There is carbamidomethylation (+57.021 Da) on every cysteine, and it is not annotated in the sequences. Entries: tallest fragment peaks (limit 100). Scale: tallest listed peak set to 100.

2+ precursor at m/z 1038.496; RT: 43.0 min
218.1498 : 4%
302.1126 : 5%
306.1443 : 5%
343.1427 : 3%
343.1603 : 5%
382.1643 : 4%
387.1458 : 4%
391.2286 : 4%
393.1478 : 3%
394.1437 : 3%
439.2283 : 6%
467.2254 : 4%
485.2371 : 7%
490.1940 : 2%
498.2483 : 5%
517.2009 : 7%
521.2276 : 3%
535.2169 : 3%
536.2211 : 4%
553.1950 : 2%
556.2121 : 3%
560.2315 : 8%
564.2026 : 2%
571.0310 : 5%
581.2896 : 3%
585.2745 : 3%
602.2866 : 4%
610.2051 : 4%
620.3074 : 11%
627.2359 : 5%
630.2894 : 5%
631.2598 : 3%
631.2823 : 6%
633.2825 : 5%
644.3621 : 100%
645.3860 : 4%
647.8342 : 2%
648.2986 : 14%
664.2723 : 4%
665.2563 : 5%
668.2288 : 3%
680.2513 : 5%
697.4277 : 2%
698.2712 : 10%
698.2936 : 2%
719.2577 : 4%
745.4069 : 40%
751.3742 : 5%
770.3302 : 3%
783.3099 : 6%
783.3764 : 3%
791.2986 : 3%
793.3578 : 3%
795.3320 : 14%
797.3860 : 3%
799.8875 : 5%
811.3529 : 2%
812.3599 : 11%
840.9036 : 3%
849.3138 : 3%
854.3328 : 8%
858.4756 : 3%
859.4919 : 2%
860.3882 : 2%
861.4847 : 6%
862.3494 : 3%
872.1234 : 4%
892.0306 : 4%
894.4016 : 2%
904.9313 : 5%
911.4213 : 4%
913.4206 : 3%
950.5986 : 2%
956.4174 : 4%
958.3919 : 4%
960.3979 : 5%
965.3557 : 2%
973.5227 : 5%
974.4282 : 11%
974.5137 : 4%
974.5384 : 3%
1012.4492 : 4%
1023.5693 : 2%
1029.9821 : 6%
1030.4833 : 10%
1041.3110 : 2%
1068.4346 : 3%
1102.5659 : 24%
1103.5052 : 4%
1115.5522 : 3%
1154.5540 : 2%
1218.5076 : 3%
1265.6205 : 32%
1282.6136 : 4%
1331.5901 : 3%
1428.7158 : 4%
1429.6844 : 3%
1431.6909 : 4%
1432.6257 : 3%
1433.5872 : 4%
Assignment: AAINDYYYEDLTPESLAK (0.99)
Cleavages seen: 9 of 17; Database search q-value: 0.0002; Protein's organism: Caulobacter vibrioides; Neutral mass: 2074.977 Da
Labelled peaks:
y2	218.15
int IND	343.16
b5-18	467.23
b5	485.24
int YEDL	521.23
a6	620.31
b6-18	630.29
b6-17	631.28
y6	644.36
b6	648.30
y7	745.41
b7-18	793.36
b7	811.35
b8-18	956.42
y9	973.52
b8	974.43
prec-17^2	1029.98
prec-17^2 M+1	1030.48
y10	1102.57
b10	1218.51
y11	1265.62
b11	1331.59
b12	1432.63

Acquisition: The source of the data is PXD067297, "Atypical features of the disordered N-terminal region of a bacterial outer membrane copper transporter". Species: Caulobacter vibrioides NA1000. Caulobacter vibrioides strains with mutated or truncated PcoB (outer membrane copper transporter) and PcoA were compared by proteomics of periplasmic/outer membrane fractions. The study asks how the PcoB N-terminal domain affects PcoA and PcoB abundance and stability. Sample details: strain: NA1000; medium: PYE. Proteolysis: trypsin. The instrument used was timsTOF Pro.